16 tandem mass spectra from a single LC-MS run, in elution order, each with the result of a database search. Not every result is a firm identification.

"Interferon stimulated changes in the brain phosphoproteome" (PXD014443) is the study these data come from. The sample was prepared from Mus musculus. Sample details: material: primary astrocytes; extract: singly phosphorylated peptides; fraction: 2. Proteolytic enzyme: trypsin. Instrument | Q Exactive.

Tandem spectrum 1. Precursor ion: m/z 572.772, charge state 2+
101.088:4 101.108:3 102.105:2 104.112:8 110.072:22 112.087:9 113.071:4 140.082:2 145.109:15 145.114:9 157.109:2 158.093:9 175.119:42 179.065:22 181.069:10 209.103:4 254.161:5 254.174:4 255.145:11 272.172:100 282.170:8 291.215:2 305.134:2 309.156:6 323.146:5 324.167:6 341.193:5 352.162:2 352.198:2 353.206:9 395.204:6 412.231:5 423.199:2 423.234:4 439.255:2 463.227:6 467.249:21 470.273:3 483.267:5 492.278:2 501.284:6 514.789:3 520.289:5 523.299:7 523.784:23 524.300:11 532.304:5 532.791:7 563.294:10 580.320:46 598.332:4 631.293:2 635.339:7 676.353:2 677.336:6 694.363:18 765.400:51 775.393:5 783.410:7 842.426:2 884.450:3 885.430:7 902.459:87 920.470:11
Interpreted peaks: 175.119 y1 +R, 272.172 y2 +P, 282.170 b1 +[+144.1021]-H, 353.206 b2 +A, 467.249 b3 +N, 635.339 b5 +PA, 157.109 y1-H2O, 158.093 y1-NH3, 254.161 y2-H2O, 255.145 y2-NH3, 341.193 y3-H3PO4, 412.231 y4-H3PO4, 483.267 y5-H3PO4, 580.320 y6-H3PO4, 694.363 y7-H3PO4, 765.400 y8-H3PO4, 775.393 b7-H3PO4, 254.174 a1, 439.255 a3, 523.784 prec-H3PO4^2+, 110.072 Imm-H, 112.087 Imm-R-NH3, 145.109 intact tag
Candidate: [+144.1021]-HANPAAS[+79.9663]PR - 0.99
Chemical formula: C42[13C]3H74N16[15N]O16P | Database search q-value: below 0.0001

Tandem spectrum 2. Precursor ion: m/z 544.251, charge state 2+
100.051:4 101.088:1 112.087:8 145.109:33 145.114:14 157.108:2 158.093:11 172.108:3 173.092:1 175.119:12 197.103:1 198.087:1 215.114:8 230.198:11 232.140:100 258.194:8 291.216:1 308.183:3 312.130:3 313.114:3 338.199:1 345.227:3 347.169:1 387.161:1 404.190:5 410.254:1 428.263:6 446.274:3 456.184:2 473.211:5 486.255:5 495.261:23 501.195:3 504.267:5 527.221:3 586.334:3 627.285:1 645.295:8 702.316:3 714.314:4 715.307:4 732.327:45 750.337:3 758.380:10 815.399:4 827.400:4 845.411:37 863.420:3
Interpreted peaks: 175.119 y1 +R, 232.140 y2 +G, 347.169 y3 +D, 404.190 y4 +G, 258.194 b1 +[+144.1021]-I, 345.227 b2 +S, 446.274 b3 +T, 157.108 y1-H2O, 158.093 y1-NH3, 215.114 y2-NH3, 387.161 y4-NH3, 473.211 y5-H3PO4, 645.295 y7-H3PO4, 732.327 y8-H3PO4, 428.263 b3-H2O, 586.334 b5-H3PO4, 758.380 b7-H3PO4, 815.399 b8-H3PO4, 230.198 a1, 495.261 prec-H3PO4^2+, 173.092 TA internal, 112.087 Imm-R-NH3, 145.109 intact tag
Candidate: [+144.1021]-ISTAS[+79.9663]GDGR - 0.98
Chemical formula: C37[13C]3H71N13[15N]O19P | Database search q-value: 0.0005

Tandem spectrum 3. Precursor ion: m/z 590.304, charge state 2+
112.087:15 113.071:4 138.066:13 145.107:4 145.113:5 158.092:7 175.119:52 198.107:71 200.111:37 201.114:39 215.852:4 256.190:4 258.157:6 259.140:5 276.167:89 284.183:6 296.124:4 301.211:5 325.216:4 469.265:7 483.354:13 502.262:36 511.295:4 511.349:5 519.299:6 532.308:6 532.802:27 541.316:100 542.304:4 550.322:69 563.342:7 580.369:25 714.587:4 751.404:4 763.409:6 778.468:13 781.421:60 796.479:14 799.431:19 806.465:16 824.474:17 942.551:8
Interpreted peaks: 175.119 y1 +R, 276.167 y2 +T, 502.262 y4 +PE, 301.211 b1 +[+144.1021]-R, 511.349 b3 +PL, 158.092 y1-NH3, 258.157 y2-H2O, 259.140 y2-NH3, 781.421 y7-H3PO4, 580.369 b4-H3PO4, 806.465 b6-H3PO4, 483.354 a3, 541.316 prec-H3PO4^2+, 112.087 Imm-R-NH3
Candidate: [+144.1021]-RPLS[+79.9663]PETR - 0.99
Chemical formula: C44[13C]3H83N15[15N]O17P | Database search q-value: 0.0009

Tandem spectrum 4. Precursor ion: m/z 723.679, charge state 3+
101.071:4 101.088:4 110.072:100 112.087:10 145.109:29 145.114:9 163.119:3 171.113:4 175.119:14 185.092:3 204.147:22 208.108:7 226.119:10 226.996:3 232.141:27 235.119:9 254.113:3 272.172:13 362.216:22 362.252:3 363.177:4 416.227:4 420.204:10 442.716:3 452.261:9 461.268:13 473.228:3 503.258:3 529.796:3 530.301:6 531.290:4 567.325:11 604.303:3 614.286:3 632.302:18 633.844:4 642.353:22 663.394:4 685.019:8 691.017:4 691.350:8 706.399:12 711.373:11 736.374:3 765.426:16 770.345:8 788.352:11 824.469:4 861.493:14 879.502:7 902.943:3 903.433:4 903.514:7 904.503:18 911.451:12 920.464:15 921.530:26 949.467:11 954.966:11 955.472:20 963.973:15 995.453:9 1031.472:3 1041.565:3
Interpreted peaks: 175.119 y1 +R, 272.172 y2 +P, 362.216 y6^2+, 824.469 y7 +T, 921.530 y8 +P, 461.268 y8^2+, 529.796 y9^2+ +H, 642.353 y11^2+ +PQ, 232.141 b1 +[+144.1021]-S, 416.227 b3 +PS, 503.258 b4 +S, 632.302 b5 +E, 706.399 y6-NH3, 903.514 y8-H2O, 904.503 y8-NH3, 452.261 y8-H2O^2+, 1041.565 y9-NH3, 633.844 y11-NH3^2+, 920.464 y17-H3PO4^2+, 614.286 b5-H2O, 788.352 b7-H3PO4, 204.147 a1, 604.303 a5, 691.017 prec-H3PO4^3+, 185.092 PS internal, 226.119 PQ internal, 235.119 HP internal, 363.177 PQH internal, 101.071 Imm-Q, 110.072 Imm-H, 112.087 Imm-R-NH3, 145.109 intact tag, 691.350 prec-H3PO4^3+ 13C
Candidate: [+144.1021]-SPSSESS[+79.9663]PQHPTPPTRPR - 0.85; else [+144.1021]-SPSSES[+79.9663]SPQHPTPPTRPR - 0.10
Same sequence; the site is what is uncertain.
Chemical formula: C85[13C]3H142N28[15N]O33P

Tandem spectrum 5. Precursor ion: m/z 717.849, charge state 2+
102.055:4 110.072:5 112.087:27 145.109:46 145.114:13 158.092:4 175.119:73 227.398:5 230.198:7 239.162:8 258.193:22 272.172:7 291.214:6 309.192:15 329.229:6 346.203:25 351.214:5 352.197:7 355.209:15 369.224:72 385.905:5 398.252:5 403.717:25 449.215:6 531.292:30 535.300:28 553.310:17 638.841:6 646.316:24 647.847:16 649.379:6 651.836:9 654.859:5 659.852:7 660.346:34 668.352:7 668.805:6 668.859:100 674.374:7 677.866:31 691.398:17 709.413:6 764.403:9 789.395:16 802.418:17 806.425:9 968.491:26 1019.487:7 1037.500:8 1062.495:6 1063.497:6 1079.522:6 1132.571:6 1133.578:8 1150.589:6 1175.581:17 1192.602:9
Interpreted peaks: 175.119 y1 +R, 272.172 y2 +P, 369.224 y3 +P, 258.193 b1 +[+144.1021]-L, 329.229 b2 +A, 531.292 b4 +SD, 646.316 b5 +D, 802.418 b6 +R, 158.092 y1-NH3, 351.214 y3-H2O, 352.197 y3-NH3, 535.300 y5-H3PO4, 691.398 y6-H3PO4, 346.203 y6-H3PO4^2+, 806.425 y7-H3PO4, 403.717 y7-H3PO4^2+, 1079.522 y10-H3PO4, 398.252 b3-H2O, 968.491 b8-H3PO4, 230.198 a1, 668.859 prec-H3PO4^2+, 112.087 Imm-R-NH3, 145.109 intact tag
Candidate: [+144.1021]-LASDDRPS[+79.9663]PPR - 0.99
Chemical formula: C54[13C]3H96N18[15N]O22P | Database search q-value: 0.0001

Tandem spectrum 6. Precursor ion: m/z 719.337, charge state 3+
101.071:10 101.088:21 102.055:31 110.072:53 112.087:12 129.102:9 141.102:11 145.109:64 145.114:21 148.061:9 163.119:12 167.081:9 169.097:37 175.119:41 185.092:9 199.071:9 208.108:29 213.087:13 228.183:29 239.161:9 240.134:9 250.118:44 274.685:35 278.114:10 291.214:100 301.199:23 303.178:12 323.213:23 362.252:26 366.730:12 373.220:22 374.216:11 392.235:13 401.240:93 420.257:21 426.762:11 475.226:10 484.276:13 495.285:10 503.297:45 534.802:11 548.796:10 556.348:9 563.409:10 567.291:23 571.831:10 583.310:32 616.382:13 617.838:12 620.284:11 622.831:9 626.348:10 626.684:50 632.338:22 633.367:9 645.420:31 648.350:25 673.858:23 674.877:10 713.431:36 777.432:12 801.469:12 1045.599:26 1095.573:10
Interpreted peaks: 291.214 y1 +K[+144.1021], 420.257 y2 +E, 567.291 y3 +M[+15.9949], 777.432 y5 +PL, 373.220 b2 +[+144.1021]-EV, 645.420 b3 +K[+144.1021], 323.213 b3^2+, 366.730 b4^2+ +S, 503.297 y3-CH4SO, 616.382 y4-CH4SO, 713.431 y5-CH4SO, 620.284 y9-H2O^2+, 801.469 b5-H3PO4, 401.240 b5-H3PO4^2+, 102.055 Imm-E, 145.109 intact tag
Candidate: [+144.1021]-EVK[+144.1021]SS[+79.9663]PSES[+79.9663]PLM[+15.9949]EK[+144.1021] - 0.80; else [+144.1021]-EVK[+144.1021]SS[+79.9663]PS[+79.9663]ESPLM[+15.9949]EK[+144.1021] - 0.10
Same sequence; the site is what is uncertain.

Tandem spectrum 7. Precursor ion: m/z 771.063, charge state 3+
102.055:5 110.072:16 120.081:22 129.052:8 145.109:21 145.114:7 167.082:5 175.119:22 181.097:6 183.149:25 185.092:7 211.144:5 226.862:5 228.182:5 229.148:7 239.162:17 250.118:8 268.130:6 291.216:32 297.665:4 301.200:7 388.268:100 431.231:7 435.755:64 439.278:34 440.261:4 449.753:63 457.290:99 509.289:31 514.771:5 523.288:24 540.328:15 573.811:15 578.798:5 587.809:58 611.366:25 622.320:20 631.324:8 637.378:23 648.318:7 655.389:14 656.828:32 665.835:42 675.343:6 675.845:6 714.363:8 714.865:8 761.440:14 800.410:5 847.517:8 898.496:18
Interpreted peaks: 291.216 y1 +K[+144.1021], 388.268 y2 +P, 761.440 b4, 898.496 b5 +H, 449.753 b5^2+, 523.288 b6^2+ +F, 587.809 b7^2+ +E, 631.324 b8^2+ +S, 457.290 y3-H3PO4, 229.148 y3-H3PO4^2+, 655.389 y5-H3PO4, 514.771 b6-NH3^2+, 578.798 b7-H2O^2+, 622.320 b8-H2O^2+, 665.835 b9-H2O^2+, 714.363 b10-H2O^2+, 167.082 SP-H2O internal, 183.149 PL-CO internal, 185.092 SP internal, 211.144 PL internal, 102.055 Imm-E, 110.072 Imm-H, 120.081 Imm-F, 145.109 intact tag, 714.865 b10-H2O^2+ 13C
Candidate: [+144.1021]-TEK[+144.1021]NHFESSPLPTS[+79.9663]PK[+144.1021] - 0.70; else [+144.1021]-TEK[+144.1021]NHFESS[+79.9663]PLPTSPK[+144.1021] - 0.20; else [+144.1021]-TEK[+144.1021]NHFES[+79.9663]SPLPTSPK[+144.1021] - 0.05
Same sequence; the site is what is uncertain.

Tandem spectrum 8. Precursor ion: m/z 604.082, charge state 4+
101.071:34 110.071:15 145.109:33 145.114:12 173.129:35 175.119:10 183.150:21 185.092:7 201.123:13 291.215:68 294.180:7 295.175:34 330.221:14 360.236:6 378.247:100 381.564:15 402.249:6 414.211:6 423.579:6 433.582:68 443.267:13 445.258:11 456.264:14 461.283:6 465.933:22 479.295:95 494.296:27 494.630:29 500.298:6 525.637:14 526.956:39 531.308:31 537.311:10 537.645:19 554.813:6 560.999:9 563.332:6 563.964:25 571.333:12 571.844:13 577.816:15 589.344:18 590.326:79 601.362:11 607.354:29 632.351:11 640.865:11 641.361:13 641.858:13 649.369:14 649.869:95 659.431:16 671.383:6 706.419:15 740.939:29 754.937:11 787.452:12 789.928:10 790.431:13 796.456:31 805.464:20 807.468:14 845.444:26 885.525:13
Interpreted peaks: 291.215 y1 +K[+144.1021], 378.247 y2 +S, 479.295 y3 +T, 607.354 y4 +Q, 706.419 y5 +V, 807.468 y6 +T, 659.431 b3 +[+144.1021]-LEK[+144.1021], 330.221 b3^2+, 885.525 b5 +PE, 443.267 b5^2+, 571.844 b7^2+ +TR, 381.564 b7^3+, 360.236 y2-H2O, 461.283 y3-H2O, 589.344 y4-H2O, 590.326 y4-NH3, 295.175 y4-H2O^2+, 500.298 y8-H2O^2+, 563.332 b7-NH3^2+, 649.869 b9-H3PO4^2+, 754.937 b11-H3PO4^2+, 805.464 b12-H3PO4^2+, 845.444 b12-H2O^2+, 173.129 TV-CO internal, 201.123 TV internal, 402.249 EK[+144.1021] internal, 101.071 Imm-Q, 145.109 intact tag
Candidate: [+144.1021]-LEK[+144.1021]PETRSS[+79.9663]PITVQTSK[+144.1021] - 0.85; else [+144.1021]-LEK[+144.1021]PETRS[+79.9663]SPITVQTSK[+144.1021] - 0.10
Same sequence; the site is what is uncertain.
Chemical formula: C93[13C]9H178N26[15N]3O35P

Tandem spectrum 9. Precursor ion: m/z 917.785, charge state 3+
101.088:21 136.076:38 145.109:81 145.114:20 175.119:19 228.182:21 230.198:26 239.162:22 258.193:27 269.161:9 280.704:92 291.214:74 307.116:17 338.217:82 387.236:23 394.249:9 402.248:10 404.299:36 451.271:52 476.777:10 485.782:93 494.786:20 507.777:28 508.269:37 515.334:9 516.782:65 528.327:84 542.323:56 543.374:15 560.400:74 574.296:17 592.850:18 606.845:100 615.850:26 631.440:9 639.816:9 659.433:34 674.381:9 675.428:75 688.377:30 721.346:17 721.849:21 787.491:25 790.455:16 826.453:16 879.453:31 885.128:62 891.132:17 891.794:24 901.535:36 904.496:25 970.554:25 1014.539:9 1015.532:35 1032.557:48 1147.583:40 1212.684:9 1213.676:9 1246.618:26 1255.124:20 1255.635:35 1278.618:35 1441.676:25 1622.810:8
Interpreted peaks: 291.214 y1 +K[+144.1021], 404.299 y2 +L, 560.400 y3 +R, 280.704 y3^2+, 675.428 y4 +D, 338.217 y4^2+, 790.455 y5 +D, 904.496 y6 +N, 1032.557 y7 +Q, 516.782 y7^2+, 1147.583 y8 +D, 574.296 y8^2+, 1278.618 y9 +M, 639.816 y9^2+, 1441.676 y10 +Y, 721.346 y10^2+, 258.193 b1 +[+144.1021]-L, 387.236 b2 +E, 659.433 b3 +K[+144.1021], 787.491 b4 +Q, 394.249 b4^2+, 901.535 b5 +N, 451.271 b5^2+, 543.374 y3-NH3, 1014.539 y7-H2O, 1015.532 y7-NH3, 507.777 y7-H2O^2+, 508.269 y7-NH3^2+, 970.554 b6-H3PO4, 485.782 b6-H3PO4^2+, 542.323 b7-H3PO4^2+, 1212.684 b8-H3PO4, 606.845 b8-H3PO4^2+, 688.377 b9-H3PO4^2+, 230.198 a1, 631.440 a3, 885.128 prec-H3PO4^3+, 402.248 EK[+144.1021] internal, 136.076 Imm-Y, 145.109 intact tag, 721.849 y10^2+ 13C
Candidate: [+144.1021]-LEK[+144.1021]QNS[+79.9663]LEYMDQNDDRLK[+144.1021] - 0.99
Chemical formula: C105[13C]9H188N30[15N]3O41PS | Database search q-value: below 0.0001

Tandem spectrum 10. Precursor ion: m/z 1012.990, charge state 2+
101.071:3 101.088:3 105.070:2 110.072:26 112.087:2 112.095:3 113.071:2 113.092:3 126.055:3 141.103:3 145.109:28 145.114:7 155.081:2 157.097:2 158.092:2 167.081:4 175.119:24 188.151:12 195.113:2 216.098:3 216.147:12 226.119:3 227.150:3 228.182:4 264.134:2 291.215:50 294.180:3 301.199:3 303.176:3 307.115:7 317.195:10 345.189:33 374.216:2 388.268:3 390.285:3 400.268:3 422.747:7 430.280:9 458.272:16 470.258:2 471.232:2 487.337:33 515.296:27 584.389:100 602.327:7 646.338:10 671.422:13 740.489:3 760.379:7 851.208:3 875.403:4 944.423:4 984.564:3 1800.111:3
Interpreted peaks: 291.215 y1 +K[+144.1021], 390.285 y2 +V, 487.337 y3 +P, 584.389 y4 +P, 671.422 y5 +S, 216.147 b1 +[+144.1021]-A, 345.189 b2 +E, 458.272 b3 +L, 515.296 b4 +G, 646.338 b5 +M, 760.379 b6 +N, 875.403 b7 +D, 944.423 b8-H3PO4, 188.151 a1, 317.195 a2, 430.280 a3, 195.113 PP internal, 216.098 SQ internal, 294.180 PPV internal, 101.071 Imm-Q, 145.109 intact tag
Candidate: [+144.1021]-AELGMNDS[+79.9663]PSQSPPVK[+144.1021] - 0.95; else [+144.1021]-AELGMNDSPS[+79.9663]QSPPVK[+144.1021] - 0.05
Same sequence; the site is what is uncertain.
Chemical formula: C77[13C]6H138N21[15N]2O31PS | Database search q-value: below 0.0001

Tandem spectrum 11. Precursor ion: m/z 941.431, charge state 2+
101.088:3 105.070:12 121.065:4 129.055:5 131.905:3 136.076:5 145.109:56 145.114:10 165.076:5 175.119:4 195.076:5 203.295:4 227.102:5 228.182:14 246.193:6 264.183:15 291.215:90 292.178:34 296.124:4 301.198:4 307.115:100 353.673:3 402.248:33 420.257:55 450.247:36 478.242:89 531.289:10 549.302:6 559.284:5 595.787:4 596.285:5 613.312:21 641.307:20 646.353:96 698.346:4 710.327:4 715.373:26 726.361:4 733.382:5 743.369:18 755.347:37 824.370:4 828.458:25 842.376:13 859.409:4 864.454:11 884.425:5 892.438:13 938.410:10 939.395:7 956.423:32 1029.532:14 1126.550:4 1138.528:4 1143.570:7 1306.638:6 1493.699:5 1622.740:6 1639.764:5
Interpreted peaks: 291.215 y1 +K[+144.1021], 420.257 y2 +E, 549.302 y3 +E, 646.353 y4 +P, 292.178 b1 +[+144.1021]-F, 478.242 b3 +GE, 641.307 b4 +Y, 755.347 b5 +N, 842.376 b6 +S, 956.423 b7 +N, 402.248 y2-H2O, 531.289 y3-H2O, 715.373 y5-H3PO4, 828.458 y6-H3PO4, 1029.532 y8-H3PO4, 1143.570 y9-H3PO4, 1306.638 y10-H3PO4, 824.370 b6-H2O, 938.410 b7-H2O, 939.395 b7-NH3, 1138.528 b9-H3PO4, 264.183 a1, 450.247 a3, 613.312 a4, 892.438 prec-H3PO4^2+, 227.102 PE internal, 136.076 Imm-Y, 145.109 intact tag
Candidate: [+144.1021]-FGEYNSNIS[+79.9663]PEEK[+144.1021] - 0.99
Chemical formula: C74[13C]6H121N18[15N]2O30P | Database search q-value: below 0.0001

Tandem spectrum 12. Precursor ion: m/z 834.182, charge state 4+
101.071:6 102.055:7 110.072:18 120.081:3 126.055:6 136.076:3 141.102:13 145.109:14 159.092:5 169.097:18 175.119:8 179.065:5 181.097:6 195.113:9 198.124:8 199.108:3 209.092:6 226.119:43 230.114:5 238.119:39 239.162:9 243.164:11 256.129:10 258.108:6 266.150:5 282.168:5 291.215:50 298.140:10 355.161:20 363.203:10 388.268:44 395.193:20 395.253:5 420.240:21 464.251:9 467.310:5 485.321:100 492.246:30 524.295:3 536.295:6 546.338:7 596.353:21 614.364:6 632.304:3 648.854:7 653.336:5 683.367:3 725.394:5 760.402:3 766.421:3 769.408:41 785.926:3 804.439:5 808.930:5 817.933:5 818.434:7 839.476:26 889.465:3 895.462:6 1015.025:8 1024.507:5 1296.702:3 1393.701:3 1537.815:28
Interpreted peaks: 291.215 y1 +K[+144.1021], 388.268 y2 +P, 485.321 y3 +P, 243.164 y3^2+, 614.364 y4 +E, 839.476 y6 +PQ, 420.240 y6^2+, 282.168 b1 +[+144.1021]-H, 395.253 b2 +L, 524.295 b3 +E, 653.336 b4 +E, 766.421 b5 +L, 895.462 b6 +E, 1024.507 b7 +E, 1296.702 b8 +K[+144.1021], 648.854 b8^2+, 467.310 y3-H2O, 596.353 y4-H2O, 725.394 y5-NH3, 363.203 y5-NH3^2+, 683.367 b9-H3PO4^2+, 1537.815 b11-H3PO4, 769.408 b11-H3PO4^2+, 817.933 b12-H3PO4^2+, 1015.025 b16-H3PO4^2+, 141.102 PA-CO internal, 169.097 PA internal, 181.097 TP-H2O internal, 195.113 PP internal, 198.124 PQ-CO internal, 199.108 TP internal, 226.119 PQ internal, 230.114 QE-CO internal, 238.119 PAS-H2O internal, 256.129 PAS internal, 258.108 QE internal, 266.150 PPA internal, 298.140 PAE internal, 355.161 PQE internal, 395.193 PPAE internal, 492.246 PPPAE internal, 101.071 Imm-Q, 102.055 Imm-E, 110.072 Imm-H, 145.109 intact tag, 818.434 b12-H3PO4^2+ 13C
Candidate: [+144.1021]-HLEELEEK[+144.1021]S[+79.9663]ATPPPAEPASLPQEPPK[+144.1021] - 0.70; else [+144.1021]-HLEELEEK[+144.1021]SAT[+79.9663]PPPAEPASLPQEPPK[+144.1021] - 0.30
Same sequence; the site is what is uncertain.

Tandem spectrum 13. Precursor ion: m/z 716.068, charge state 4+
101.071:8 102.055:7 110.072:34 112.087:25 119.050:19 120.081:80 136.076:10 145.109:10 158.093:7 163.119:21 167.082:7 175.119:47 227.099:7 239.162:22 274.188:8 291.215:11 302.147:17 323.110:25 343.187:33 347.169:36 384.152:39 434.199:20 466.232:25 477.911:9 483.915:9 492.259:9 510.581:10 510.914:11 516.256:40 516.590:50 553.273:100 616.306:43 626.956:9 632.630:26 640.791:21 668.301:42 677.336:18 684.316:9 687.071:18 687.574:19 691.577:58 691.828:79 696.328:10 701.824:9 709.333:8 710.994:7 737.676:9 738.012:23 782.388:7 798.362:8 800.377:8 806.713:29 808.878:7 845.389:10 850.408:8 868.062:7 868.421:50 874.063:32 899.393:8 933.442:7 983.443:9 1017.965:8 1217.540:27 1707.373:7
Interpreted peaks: 175.119 y1 +R, 553.273 y5, 668.301 y6 +D, 868.421 y8 +SL, 983.443 y9 +D, 1217.540 y11 +SF, 899.393 y16^2+, 684.316 y18^3+ +PR, 347.169 b2 +[+144.1021]-SD, 434.199 b3 +S, 158.093 y1-NH3, 302.147 y3-NH3, 850.408 y8-H2O, 616.306 b5-H3PO4, 691.577 prec-H3PO4^4+, 110.072 Imm-H, 112.087 Imm-R-NH3, 120.081 Imm-F, 145.109 intact tag, 691.828 prec-H3PO4^4+ 13C
Candidate: [+144.1021]-SDSLS[+79.9663]PPRHGRDDSFDSLDSFGSR - 0.99
Chemical formula: C113[13C]3H178N36[15N]O46P | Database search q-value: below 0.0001

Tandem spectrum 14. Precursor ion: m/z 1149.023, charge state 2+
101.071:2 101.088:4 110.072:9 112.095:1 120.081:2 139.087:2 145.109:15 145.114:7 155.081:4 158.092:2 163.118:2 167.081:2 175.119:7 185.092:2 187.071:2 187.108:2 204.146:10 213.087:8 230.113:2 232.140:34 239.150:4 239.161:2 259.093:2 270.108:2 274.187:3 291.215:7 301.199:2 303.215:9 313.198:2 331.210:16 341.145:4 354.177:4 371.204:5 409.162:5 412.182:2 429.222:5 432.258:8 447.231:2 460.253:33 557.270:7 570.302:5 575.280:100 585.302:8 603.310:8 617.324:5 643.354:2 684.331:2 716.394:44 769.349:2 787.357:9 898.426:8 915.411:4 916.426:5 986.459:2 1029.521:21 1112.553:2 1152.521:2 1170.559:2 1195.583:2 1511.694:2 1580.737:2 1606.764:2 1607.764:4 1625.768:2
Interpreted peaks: 617.324 y5, 716.394 y6 +V, 1029.521 y9 +PTD, 232.140 b1 +[+144.1021]-S, 331.210 b2 +V, 460.253 b3 +E, 575.280 b4 +D, 787.357 b6 +PD, 915.411 b7 +Q, 986.459 b8 +A, 1112.553 y10-H3PO4, 313.198 b2-H2O, 557.270 b4-H2O, 769.349 b6-H2O, 204.146 a1, 303.215 a2, 432.258 a3, 185.092 DP-CO internal, 213.087 DP internal, 341.145 PDQ internal, 371.204 DVR internal, 412.182 PDQA internal, 684.331 PTDVRD internal, 101.071 Imm-Q, 145.109 intact tag
Candidate: [+144.1021]-SVEDPDQATT[+79.9663]PTDVRDVDL - 0.90; else [+144.1021]-SVEDPDQAT[+79.9663]TPTDVRDVDL - 0.10
Same sequence; the site is what is uncertain.
Chemical formula: C89[13C]3H150N24[15N]O41P

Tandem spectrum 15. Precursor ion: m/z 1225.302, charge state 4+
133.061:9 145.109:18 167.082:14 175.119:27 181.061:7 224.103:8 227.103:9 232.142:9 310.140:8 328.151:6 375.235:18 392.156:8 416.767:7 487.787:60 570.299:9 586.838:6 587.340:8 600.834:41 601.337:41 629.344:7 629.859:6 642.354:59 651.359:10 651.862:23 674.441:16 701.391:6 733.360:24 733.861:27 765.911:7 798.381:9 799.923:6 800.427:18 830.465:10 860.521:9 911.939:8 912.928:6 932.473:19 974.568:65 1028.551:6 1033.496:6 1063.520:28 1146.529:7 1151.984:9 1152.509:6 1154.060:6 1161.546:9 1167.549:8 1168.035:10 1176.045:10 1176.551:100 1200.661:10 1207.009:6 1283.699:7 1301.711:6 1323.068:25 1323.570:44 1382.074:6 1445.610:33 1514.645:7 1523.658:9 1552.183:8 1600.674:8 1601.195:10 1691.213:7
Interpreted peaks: 175.119 y1 +R, 375.235 y3 +SL, 733.360 y12^2+, 911.939 y15^2+ +VEE, 232.142 b1 +[+144.1021]-S, 674.441 b4 +LGK[+144.1021], 860.521 b5 +W, 974.568 b6 +N, 487.787 b6^2+, 1200.661 b8 +PE, 600.834 b8^2+, 1301.711 b9 +T, 651.359 b9^2+, 1168.035 y19-H2O^2+, 1283.699 b9-H2O, 642.354 b9-H2O^2+, 799.923 b12-H3PO4^2+, 310.140 PET-H2O internal, 328.151 PET internal, 145.109 intact tag, 601.337 b8^2+ 13C, 733.861 y12^2+ 13C
Candidate: [+144.1021]-SLGK[+144.1021]WNPETVES[+79.9663]PGGVEDS[+79.9663]QQC[+57.0215]LEVEEGPEREQHQESLR - 0.85
Chemical formula: C193[13C]6H315N57[15N]2O79P2S | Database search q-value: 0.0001

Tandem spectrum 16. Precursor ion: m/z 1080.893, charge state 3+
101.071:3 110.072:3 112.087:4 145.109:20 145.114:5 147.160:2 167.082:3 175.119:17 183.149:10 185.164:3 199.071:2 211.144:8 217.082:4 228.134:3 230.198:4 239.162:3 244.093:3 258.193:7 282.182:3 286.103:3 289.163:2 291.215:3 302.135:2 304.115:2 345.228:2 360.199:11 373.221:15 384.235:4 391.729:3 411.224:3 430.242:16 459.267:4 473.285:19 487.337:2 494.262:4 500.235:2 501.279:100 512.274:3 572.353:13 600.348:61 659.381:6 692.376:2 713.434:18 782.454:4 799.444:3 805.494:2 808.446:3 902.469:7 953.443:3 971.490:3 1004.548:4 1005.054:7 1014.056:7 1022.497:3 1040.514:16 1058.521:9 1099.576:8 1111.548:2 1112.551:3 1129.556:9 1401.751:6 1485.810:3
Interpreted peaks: 175.119 y1 +R, 289.163 y2 +N, 360.199 y3 +A, 459.267 y4 +V, 572.353 y5 +L, 659.381 y6 +S, 902.469 y8 +NE, 258.193 b1 +[+144.1021]-I, 373.221 b2 +D, 430.242 b3 +G, 501.279 b4 +A, 600.348 b5 +V, 713.434 b6 +I, 971.490 y9-H3PO4, 1058.521 y10-H3PO4, 1129.556 y11-H3PO4, 1401.751 y12-H3PO4, 808.446 y14-H3PO4^2+, 782.454 b7-H2O, 1099.576 b10-H2O, 230.198 a1, 345.228 a2, 473.285 a4, 183.149 PI-CO internal, 199.071 SE-H2O internal, 211.144 PI internal, 217.082 SE internal, 228.134 GAV internal, 244.093 NE internal, 282.182 PIA internal, 286.103 SES-H2O internal, 302.135 AET internal, 304.115 SES internal, 411.224 PIAE internal, 487.337 TIK[+144.1021] internal, 512.274 PIAET internal, 112.087 Imm-R-NH3, 145.109 intact tag
Candidate: [+144.1021]-IDGAVISESTPIAETIK[+144.1021]ASS[+79.9663]NESLVANR - 0.85; else [+144.1021]-IDGAVISESTPIAETIK[+144.1021]AS[+79.9663]SNESLVANR - 0.10
Same sequence; the site is what is uncertain.
Chemical formula: C129[13C]6H231N36[15N]2O51P